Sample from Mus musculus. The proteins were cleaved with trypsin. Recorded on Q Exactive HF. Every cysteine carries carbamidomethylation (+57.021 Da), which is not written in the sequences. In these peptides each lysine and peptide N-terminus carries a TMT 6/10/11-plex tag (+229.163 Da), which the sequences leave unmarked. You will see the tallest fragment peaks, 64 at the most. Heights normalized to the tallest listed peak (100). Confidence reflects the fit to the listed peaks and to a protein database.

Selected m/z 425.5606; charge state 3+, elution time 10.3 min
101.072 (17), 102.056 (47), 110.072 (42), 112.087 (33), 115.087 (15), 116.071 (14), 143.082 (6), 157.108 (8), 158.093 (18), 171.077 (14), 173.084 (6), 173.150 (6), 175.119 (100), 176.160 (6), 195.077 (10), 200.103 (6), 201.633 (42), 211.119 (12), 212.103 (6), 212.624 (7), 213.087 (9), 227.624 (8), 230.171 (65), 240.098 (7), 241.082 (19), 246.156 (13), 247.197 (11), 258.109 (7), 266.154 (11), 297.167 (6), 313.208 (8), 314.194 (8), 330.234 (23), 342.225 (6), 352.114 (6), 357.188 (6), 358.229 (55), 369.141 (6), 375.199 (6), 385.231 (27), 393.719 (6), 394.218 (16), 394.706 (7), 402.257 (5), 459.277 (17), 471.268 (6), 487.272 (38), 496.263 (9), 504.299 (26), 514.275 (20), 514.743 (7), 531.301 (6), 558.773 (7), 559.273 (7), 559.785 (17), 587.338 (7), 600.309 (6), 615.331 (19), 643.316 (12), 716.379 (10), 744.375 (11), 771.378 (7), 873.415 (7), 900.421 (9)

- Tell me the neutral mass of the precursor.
  1273.660 Da; that is (m/z − 1.00728) times 3.

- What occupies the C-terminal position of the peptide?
  Arginine, R.

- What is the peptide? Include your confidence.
  QEQEEARR
Certainty: 98%

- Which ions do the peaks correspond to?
  101.072,immonium Q
102.056,immonium E
112.087,immonium R-NH3
157.108,y1-H2O
158.093,y1-NH3
175.119,y1
201.633,y3^2
230.171,intact tag
240.098,int EQ-H2O
258.109,int EQ
266.154,y4^2
313.208,y2-H2O
314.194,y2-NH3
330.234,a1
357.188,int EAR
358.229,b1
385.231,y3-NH3
394.706,y6^2
402.257,y3
459.277,a2
487.272,b2
514.275,y4-NH3
531.301,y4
587.338,a3
615.331,b3
643.316,y5-NH3
716.379,a4
744.375,b4
771.378,y6-NH3
873.415,b5
900.421,y7-NH3

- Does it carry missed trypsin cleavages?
  1, namely after R7.

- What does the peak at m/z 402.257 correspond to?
  It is y3 at m/z 402.257: the last 3 residues (ARR), charge 1+.

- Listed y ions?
  y1, y3, y4 and y6.